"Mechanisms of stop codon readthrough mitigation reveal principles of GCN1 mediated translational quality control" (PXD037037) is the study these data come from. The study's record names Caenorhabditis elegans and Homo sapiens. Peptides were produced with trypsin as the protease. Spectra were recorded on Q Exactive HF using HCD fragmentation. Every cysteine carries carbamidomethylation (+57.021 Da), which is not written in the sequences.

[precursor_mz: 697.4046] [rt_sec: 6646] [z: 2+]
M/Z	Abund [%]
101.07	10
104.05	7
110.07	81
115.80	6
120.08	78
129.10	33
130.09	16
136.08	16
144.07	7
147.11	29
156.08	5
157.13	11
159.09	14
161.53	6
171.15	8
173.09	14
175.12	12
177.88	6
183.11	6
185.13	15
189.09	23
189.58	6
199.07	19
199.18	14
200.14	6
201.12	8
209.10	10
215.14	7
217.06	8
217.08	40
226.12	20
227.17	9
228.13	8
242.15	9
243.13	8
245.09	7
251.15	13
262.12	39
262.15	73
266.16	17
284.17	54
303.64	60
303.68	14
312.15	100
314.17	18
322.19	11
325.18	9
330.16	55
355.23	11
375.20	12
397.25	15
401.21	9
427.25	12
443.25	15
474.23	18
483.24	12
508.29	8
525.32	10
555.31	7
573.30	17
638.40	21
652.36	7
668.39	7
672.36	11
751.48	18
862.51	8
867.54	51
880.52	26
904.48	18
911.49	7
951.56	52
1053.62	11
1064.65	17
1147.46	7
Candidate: DTILAELLQIHK (confidence 99%)
Mods: none
Chemical formula: C63H108N16O19
Monoisotopic mass: 1392.7977 Da
Bonds covered: 10 of 11
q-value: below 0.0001
Peak annotations: 147.11 is y1+, 284.17 is y2+, 397.25 is y3+, 525.32 is y4+, 638.40 is y5+, 751.48 is y6+, 880.52 is y7+, 951.56 is y8+, 1064.65 is y9+, 217.08 is b2+, 330.16 is b3+, 443.25 is b4+, 129.10 is y1-H2O+, 130.09 is y1-NH3+, 266.16 is y2-H2O+, 508.29 is y4-NH3+, 862.51 is y7-H2O+, 199.07 is b2-H2O+, 312.15 is b3-H2O+, 189.09 is a2+, 157.13 is internal LA-CO, 185.13 is internal LA, 215.14 is internal TI, 242.15 is internal LQ, 251.15 is internal IH, 314.17 is internal LAE, 355.23 is internal LLQ, 427.25 is internal ILAE, 101.07 is imm Q, 110.07 is imm H